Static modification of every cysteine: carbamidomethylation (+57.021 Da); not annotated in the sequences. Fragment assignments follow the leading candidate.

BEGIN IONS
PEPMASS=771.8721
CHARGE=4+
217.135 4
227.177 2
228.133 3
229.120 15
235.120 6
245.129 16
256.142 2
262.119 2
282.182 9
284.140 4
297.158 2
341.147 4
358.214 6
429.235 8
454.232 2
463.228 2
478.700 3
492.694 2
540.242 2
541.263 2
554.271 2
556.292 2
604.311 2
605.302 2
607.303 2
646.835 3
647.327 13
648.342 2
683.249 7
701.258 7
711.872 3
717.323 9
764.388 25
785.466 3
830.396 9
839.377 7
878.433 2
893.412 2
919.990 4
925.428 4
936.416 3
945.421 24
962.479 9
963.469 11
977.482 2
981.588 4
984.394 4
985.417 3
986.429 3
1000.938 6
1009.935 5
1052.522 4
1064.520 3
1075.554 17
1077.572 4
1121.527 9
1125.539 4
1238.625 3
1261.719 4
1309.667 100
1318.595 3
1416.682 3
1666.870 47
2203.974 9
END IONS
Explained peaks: y5 647.327, y8 +DSL 962.479, y9 +L 1075.554, y11 +PH 1309.667, y12++ +I 711.872, y14 +PF 1666.870, y14+++ 556.292, b6 701.258, b8 +PW 984.394, b6-H2O 683.249, int. PF-CO 217.135, int. LD 229.120, int. PH 235.120, int. PF 245.129, int. PW-CO 256.142, int. NF 262.119, int. PW 284.140, int. LPF 358.214, int. LDSL 429.235, int. PHLD 463.228
Hits: {"EPAENCPWYTGLPFIPHLDSLPNFNR": "90%"}
Modifications: only the fixed ones
Molecular formula: C142H202N36O40S
Monoisotopic mass: 3083.4600 Da
Precursor error: -0.2 ppm
Share of listed intensity explained: 56%
Organism: Danio rerio
Observed mass: 3083.459 Da
Order taken from the database: E1-C6, P7-W8, Y9-L12, P13-F14, P16-H17, D19-L21, P22-R26

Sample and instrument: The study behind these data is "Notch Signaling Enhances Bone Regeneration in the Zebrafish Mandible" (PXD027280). Sample species: Danio rerio. Sample conditions: material: regenerating mandible tissue. The protease used was trypsin. Mass spectrometer: Q Exactive HF. Peaks come from MaxQuant's processed lists, in which most multiply charged fragments are given as 1+.